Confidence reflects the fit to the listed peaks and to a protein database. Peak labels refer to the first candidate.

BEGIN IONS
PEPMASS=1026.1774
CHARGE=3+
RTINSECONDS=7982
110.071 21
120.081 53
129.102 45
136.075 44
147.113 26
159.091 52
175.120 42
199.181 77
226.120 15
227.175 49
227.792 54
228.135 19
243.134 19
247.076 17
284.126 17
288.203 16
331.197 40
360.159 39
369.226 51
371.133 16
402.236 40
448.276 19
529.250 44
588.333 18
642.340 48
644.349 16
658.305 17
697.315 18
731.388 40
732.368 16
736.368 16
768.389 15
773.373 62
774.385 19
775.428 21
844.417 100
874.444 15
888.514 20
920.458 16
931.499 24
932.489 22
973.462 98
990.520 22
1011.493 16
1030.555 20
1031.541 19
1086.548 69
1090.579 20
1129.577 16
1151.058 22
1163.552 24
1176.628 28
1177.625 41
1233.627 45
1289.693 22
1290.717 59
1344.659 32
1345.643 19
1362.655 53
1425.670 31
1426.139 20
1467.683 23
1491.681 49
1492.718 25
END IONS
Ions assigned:
| m/z | ion |
|---|---|
| 175.120 | y1 |
| 369.226 | y3 |
| 529.250 | y4 |
| 642.340 | y5 |
| 773.373 | y6 |
| 844.417 | y7 |
| 973.462 | y8 |
| 1086.548 | y9 |
| 1233.627 | y10 |
| 1362.655 | y11 |
| 1491.681 | y12 |
| 1151.058 | y19^2 |
| 1425.670 | y24^2 |
| 227.175 | b2 |
| 1344.659 | b12 |
| 1345.643 | y11-17 |
| 199.181 | a2 |
| 243.134 | int. IE |
| 110.071 | H immonium |
| 120.081 | F immonium |
| 136.075 | Y immonium |
ID: LLYGTEVHTDTNKIEEFLEAMLC(cam)PPR (99%)
Precursor error: +1.9 ppm
Intensity explained: 49%
Protein: Chloride intracellular channel protein 1 (Clic1, Q9Z1Q5)
Location: 67-92
Measured neutral mass: 3075.510 Da
Cleavage: one end was not made by the enzyme
Order not fixed by the main ion series: Y3-V7, H8-N12, K13-I14

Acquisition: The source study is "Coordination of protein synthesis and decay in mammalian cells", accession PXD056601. Species of origin: Mus musculus. Enzyme: trypsin. Instrument used: Orbitrap Exploris 480. Fragmentation used: HCD.